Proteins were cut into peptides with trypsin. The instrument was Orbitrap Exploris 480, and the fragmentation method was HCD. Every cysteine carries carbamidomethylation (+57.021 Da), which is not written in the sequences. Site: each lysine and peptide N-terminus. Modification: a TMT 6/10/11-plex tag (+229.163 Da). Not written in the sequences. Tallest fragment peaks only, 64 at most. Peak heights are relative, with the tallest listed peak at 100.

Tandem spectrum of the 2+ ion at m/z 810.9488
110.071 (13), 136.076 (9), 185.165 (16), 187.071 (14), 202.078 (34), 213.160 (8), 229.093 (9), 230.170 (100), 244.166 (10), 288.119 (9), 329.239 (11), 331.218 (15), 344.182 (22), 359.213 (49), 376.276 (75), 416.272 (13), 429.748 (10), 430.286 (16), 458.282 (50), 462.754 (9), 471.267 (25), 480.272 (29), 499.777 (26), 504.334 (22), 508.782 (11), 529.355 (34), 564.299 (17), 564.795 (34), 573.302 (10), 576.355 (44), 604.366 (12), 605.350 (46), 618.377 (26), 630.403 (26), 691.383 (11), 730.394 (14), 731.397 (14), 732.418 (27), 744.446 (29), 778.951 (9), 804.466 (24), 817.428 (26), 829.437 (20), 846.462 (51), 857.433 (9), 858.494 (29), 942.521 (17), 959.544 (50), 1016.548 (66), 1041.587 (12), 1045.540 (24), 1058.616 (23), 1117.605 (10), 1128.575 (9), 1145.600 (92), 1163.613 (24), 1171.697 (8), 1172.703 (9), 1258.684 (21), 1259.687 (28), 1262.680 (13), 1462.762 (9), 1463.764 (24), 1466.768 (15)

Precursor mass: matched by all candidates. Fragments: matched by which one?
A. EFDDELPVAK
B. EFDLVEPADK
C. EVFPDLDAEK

Candidate C. A count of matched b and y ions gives 3 for A, 3 for B and 13 for C.

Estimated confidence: 99%
Fragment ions:
y1: 376.276
y3: 576.355
y4: 691.383
y5: 804.466
y7: 1016.548
y7^2+: 508.782
y8: 1163.613
y9: 1262.680
b1: 359.213
b2: 458.282
b3: 605.350
b5: 817.428
b7: 1045.540
y7-18^2+: 499.777
y8-18: 1145.600
y8-18^2+: 573.302
a1: 331.218
a2: 430.286
cleaved tag: 230.170